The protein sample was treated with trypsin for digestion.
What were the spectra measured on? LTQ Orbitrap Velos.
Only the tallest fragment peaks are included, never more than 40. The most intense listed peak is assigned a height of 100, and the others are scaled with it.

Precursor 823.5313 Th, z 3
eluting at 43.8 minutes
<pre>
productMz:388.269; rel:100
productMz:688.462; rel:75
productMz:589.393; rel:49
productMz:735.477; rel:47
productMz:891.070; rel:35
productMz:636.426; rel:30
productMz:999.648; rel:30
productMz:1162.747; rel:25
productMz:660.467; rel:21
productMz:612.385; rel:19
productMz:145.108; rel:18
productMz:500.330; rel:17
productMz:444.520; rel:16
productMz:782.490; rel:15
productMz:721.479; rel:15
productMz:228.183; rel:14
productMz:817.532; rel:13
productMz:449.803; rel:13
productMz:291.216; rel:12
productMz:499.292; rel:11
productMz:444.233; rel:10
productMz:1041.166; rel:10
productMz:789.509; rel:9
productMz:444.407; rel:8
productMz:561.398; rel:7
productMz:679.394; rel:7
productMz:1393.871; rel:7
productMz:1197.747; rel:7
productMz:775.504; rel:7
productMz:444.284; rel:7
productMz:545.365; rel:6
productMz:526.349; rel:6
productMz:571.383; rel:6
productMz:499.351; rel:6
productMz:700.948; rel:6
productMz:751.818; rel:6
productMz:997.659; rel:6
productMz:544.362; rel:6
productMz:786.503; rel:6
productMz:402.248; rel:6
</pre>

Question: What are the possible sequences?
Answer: [iTRAQ4plex]-ATK[iTRAQ4plex]VPLVAEK[iTRAQ4plex]PLK[iTRAQ4plex]EPK[iTRAQ4plex] [99%]

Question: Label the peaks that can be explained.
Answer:
145.108,cleaved tag
291.216,y1
388.269,y2
402.248,internal EK[iTRAQ4plex]
449.803,b6^2
500.330,y6^2
561.398,a3
571.383,b3-H2O
589.393,b3
612.385,internal EK[iTRAQ4plex]PL
636.426,y7^2
660.467,a4
688.462,b4
700.948,y8^2
735.477,b10^2
751.818,y15^3
782.490,internal PLVAEK[iTRAQ4plex]
789.509,y4
817.532,p-H2O^3
891.070,y12^2
997.659,b7
999.648,y6
1041.166,b14^2
1197.747,b9